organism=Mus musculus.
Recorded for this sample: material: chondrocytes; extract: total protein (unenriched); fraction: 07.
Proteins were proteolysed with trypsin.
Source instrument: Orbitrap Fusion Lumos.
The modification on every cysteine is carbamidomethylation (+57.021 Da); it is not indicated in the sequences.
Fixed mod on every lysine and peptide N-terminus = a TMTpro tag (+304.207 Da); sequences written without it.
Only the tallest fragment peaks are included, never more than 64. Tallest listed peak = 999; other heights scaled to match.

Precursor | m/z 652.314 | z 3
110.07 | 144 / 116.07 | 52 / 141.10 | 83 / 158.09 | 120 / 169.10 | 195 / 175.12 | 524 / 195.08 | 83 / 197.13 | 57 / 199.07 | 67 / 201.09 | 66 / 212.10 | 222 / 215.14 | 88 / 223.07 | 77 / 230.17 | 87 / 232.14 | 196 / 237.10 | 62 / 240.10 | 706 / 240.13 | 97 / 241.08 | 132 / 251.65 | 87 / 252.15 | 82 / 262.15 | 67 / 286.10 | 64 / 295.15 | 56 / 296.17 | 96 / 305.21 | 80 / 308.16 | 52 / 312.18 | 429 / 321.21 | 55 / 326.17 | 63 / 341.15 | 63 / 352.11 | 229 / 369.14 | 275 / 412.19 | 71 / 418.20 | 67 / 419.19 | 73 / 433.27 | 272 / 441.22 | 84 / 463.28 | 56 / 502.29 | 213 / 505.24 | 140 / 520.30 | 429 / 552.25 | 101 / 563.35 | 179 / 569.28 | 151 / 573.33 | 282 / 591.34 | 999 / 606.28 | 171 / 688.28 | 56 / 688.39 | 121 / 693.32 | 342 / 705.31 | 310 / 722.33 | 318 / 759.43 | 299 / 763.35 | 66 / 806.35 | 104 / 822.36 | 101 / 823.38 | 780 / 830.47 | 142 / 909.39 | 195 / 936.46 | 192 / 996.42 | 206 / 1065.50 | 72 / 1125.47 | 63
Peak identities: 141.10 int. AP-CO | 158.09 y1-NH3 | 169.10 int. AP | 175.12 y1 | 201.09 int. AE | 232.14 y2 | 240.13 int. APA | 305.21 intact tag | 418.20 y4 | 433.27 b1 | 502.29 b2-H2O | 505.24 y5 | 520.30 b2 | 563.35 a3 | 573.33 b3-H2O | 591.34 b3 | 606.28 y6 | 688.39 b4 | 693.32 y7 | 759.43 b5 | 822.36 y8 | 830.47 b6 | 909.39 y9 | 996.42 y10 | 1125.47 y11
ID: QSAPAAESSESTSGEGR (99%)
Modifications: only the fixed ones | Calculated mass: 1953.9200 Da | Explained intensity: 49% | Backbone bonds with an ion: 15 of 16 | Source protein: Serum response factor-binding protein 1 (Srfbp1, Q9CZ91) | Protein positions: 138-154 | Organism: Mus musculus